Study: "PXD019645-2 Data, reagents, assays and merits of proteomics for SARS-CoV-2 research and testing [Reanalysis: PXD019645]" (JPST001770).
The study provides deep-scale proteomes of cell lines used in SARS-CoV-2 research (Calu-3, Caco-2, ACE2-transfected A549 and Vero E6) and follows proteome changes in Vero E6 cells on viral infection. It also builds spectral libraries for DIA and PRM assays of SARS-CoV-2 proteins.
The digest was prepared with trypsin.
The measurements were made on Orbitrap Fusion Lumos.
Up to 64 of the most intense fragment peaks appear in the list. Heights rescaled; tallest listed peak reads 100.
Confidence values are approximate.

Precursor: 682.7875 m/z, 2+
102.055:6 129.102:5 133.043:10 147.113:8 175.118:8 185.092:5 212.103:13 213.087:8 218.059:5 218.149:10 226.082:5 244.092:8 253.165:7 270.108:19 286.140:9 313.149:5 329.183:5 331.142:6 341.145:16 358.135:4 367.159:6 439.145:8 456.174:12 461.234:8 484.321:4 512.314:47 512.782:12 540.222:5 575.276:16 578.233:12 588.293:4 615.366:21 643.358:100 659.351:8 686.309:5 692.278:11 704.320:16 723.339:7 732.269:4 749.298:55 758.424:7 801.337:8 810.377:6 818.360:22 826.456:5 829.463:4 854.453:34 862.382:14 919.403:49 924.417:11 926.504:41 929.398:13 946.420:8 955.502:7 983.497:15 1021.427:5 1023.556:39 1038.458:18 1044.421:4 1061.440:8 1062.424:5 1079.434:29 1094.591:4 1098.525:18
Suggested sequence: DGLC[Carbamidomethyl]GLGNGC[Carbamidomethyl]ADR
Conf.: high
Mods: carbamidomethylation on C4 and carbamidomethylation on C10
Calculated mass: 1363.5609 Da
Error: -0.3 ppm
Explained intensity: 24%
Observed mass: 1363.560 Da
Residues the ladder does not order: D1-L3, G9-D12
Marked peaks:
y7 749.30
y9 919.40
y10 1079.43
y8 862.38
y5 578.23
y6 692.28
Imm-C(cam) 133.04
b3 286.14
y1 175.12
internal GLC[Carbamidomethyl] 331.14
y10²⁺ 540.22
y7-NH3 732.27
Looks chimeric with: LRLEMPNEDQNENNEAK (3+, m/z 681.98): y1 147.11, y2 218.15, y4 461.23, y5 575.28, b5 643.36, y6 704.32, y7 818.36, b7 854.45, y8 946.42, b8 983.50, b9 1098.53